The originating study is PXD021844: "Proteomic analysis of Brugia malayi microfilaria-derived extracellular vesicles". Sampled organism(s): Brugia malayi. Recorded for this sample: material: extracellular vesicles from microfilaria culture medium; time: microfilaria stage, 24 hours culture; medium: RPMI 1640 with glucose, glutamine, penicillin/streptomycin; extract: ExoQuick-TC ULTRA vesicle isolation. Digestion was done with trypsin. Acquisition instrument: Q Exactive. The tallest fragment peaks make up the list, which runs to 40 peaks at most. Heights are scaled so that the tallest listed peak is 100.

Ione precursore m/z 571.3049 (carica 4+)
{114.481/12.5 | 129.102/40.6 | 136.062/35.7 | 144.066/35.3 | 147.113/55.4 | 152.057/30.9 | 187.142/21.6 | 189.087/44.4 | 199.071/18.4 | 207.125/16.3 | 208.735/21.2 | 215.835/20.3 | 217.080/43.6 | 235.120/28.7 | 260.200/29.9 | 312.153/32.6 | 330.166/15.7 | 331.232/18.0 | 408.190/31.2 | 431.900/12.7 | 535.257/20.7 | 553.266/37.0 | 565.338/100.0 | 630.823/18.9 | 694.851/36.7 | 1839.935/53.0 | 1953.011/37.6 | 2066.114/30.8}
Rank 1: DTLLTNKHVVDATHGDPHALK 0.90
Modified residues: none | Formula: C99H160N30O32 | Theoretical neutral mass: 2281.1815 Da | Error: +3.9 ppm | Bond coverage: 8 of 20 | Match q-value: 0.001 | From protein: Glutamyl endopeptidase (sspA, P0C1U8) | Residues: 112-132 | Organism: Staphylococcus aureus | Neutral mass: 2281.190 Da
Labelled peaks:
- y5, 565.338
- y1, 147.113
- y17, 1839.935
- a2, 189.087
- b2, 217.080
- y1-H2O, 129.102
- y18, 1953.011
- b3-H2O, 312.153
- y19, 2066.114
- y2, 260.200
- int(PH), 235.120
- y12++, 630.823
- b2-H2O, 199.071
- y3, 331.232
- int(PH-CO), 207.125
- b3, 330.166